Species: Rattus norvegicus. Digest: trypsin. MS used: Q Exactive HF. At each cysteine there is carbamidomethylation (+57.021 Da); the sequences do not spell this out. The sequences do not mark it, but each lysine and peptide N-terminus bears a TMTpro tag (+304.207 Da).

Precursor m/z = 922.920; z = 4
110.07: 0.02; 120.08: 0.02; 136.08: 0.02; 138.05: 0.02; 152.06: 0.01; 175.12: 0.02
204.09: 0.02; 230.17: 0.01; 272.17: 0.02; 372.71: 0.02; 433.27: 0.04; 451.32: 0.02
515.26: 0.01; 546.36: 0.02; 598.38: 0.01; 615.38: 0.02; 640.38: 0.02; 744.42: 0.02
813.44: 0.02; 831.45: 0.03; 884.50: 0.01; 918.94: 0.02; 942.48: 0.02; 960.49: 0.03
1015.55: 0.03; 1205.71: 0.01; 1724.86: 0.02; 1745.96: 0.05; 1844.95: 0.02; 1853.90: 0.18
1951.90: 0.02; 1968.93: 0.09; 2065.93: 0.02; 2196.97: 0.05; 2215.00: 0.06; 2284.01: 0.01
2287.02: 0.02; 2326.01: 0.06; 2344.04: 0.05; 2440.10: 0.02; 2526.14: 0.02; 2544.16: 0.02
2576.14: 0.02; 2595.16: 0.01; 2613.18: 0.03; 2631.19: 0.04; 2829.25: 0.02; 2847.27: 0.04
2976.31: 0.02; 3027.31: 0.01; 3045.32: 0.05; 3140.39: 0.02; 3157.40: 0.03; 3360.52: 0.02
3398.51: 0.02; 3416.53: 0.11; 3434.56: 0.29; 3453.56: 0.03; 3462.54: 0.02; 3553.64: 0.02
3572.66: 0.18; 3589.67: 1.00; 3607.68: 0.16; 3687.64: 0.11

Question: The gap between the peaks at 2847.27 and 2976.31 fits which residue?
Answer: The two peaks differ by 129.04; this matches glutamate (E), residue mass 129.04.

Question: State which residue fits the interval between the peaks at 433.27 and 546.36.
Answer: Difference 113.09, in line with leucine or isoleucine (L/I) (residue mass 113.08).

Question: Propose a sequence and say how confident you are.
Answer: QLS[Phospho]ESESSLEMDDERYFNEMSAQGLRPR
Conf.: 0.95

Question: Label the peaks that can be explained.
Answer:
m/z 175.12: y1
m/z 272.17: y2
m/z 598.38: y5
m/z 884.50: y8
m/z 1015.55: y9
m/z 1724.86: y14
m/z 1853.90: y15
m/z 1968.93: y16
m/z 2215.00: y18
m/z 2344.04: y19
m/z 2544.16: y21
m/z 2631.19: y22
m/z 2847.27: y24
m/z 2976.31: y25
m/z 433.27: b1
m/z 546.36: b2
m/z 918.94: y15-NH3 2+
m/z 1951.90: y16-NH3
m/z 2065.93: y17-H2O
m/z 2196.97: y18-H2O
m/z 2326.01: y19-H2O
m/z 2440.10: y20-NH3
m/z 2526.14: y21-H2O
m/z 2613.18: y22-H2O
m/z 2829.25: y24-H2O
m/z 3045.32: y26-H3PO4
m/z 615.38: b3-H3PO4
m/z 744.42: b4-H3PO4
m/z 831.45: b5-H3PO4
m/z 960.49: b6-H3PO4
m/z 2576.14: b19-H3PO4
m/z 120.08: immonium F
m/z 136.08: immonium Y

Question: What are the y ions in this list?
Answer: y1, y2, y5, y8, y9, y14, y15, y16, y18, y19, y21, y22, y24 and y25.